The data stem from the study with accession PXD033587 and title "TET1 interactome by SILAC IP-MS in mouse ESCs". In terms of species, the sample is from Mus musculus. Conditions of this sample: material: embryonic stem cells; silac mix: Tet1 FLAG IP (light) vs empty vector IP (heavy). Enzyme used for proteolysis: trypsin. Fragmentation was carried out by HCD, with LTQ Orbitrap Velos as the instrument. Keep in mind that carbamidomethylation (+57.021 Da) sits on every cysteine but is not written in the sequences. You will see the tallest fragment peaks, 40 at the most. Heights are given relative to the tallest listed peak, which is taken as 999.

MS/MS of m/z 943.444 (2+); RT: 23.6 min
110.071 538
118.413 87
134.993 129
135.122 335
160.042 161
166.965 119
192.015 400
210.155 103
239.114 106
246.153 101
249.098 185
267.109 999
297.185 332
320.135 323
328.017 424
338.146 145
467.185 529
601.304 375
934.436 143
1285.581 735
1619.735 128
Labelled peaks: y2 +GK(+6.02) (210.155) | y3 +S (297.185) | y12 (1285.581) | b2 +HE (267.109) | b3 +A (338.146) | b4 +E (467.185) | b5 +K(+6.02) (601.304) | y1-H2O (135.122) | b2-H2O (249.098) | b3-H2O (320.135) | a2 (239.114) | precursor-H2O²⁺ (934.436) | imm H (110.071)
Suggested sequence: HEAEK(+6.02)PETSENTETSGK(+6.02)
Match probability: 90%
Formula: C63[13C]12H120N22O34
Matched intensity: 76%
Source protein: LIM domain and actin-binding protein 1 (Lima1, Q9ERG0)
Position in protein: 170-186
Organism: Mus musculus
Measured neutral mass: 1884.873 Da
Residues the ladder does not order: H1-E2, P6-T14, G16-K17